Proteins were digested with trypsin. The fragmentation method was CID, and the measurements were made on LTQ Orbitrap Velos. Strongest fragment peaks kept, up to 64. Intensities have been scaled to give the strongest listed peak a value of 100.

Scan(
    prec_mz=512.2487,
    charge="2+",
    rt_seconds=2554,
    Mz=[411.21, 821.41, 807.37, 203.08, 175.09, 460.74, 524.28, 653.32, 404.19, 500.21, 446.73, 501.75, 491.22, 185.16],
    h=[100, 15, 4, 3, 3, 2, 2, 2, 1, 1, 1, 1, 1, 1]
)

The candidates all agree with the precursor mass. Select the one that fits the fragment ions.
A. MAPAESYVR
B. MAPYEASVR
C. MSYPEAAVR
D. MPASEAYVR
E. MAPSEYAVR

A
Tally of matched b and y ions: 7 for A, 4 for B, 1 for C, 1 for D and 4 for E.

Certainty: very high, 99%
Fragment matches: a2 (175.09) | b2 (203.08) | y7²⁺ (411.21) | y8²⁺ (446.73) | b5 (500.21) | y4 (524.28) | y5 (653.32) | y7 (821.41)